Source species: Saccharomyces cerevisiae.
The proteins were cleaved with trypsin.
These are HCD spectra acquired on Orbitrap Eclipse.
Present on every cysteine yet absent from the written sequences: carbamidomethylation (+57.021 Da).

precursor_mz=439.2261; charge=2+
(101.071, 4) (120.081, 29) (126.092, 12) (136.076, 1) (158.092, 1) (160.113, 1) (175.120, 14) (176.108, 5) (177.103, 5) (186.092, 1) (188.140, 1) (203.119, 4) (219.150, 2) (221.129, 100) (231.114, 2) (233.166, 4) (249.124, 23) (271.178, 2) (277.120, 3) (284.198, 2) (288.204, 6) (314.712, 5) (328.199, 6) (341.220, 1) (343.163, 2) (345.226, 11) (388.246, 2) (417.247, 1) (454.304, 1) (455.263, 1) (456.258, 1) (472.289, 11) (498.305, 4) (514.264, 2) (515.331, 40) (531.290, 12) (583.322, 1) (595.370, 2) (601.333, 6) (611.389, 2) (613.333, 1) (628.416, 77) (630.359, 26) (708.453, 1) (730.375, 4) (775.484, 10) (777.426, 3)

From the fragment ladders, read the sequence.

Precursor neutral mass is 876.438 Da (m/z 439.2261, charge state 2+).

y series, C-terminal end first, starting from the mass of water plus a proton (19.018):
y1 175.120: +156.102 = R
y2 288.204: +113.084 = L/I
y4 472.289: +184.085 = a gap that could be P + S
y5 601.333: +129.044 = E
y6 730.375: +129.042 = E
Going from the last y ion to the whole peptide (MH+): 147.07 = F

Partial sequence: FEE[184.085]LR. Any L could be I.

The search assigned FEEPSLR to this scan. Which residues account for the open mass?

184.085 Da is PS, whose residues add up to 184.085.
The whole peptide comes to 876.434 Da, against 876.438 measured.

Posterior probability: 99%
Fragment annotation:
| m/z | ion |
|---|---|
| 120.08 | immonium F |
| 158.09 | y1-NH3 |
| 175.12 | y1 |
| 249.12 | a2 |
| 271.18 | y2-NH3 |
| 277.12 | b2 |
| 288.20 | y2 |
| 455.26 | y4-NH3 |
| 472.29 | y4 |
| 583.32 | y5-H2O |
| 601.33 | y5 |
| 730.38 | y6 |
Apparently also in the isolation window: TFVNEIR/2 at m/z 439.74, with y3 417.25, y4 531.29, y5 630.36, y6 777.43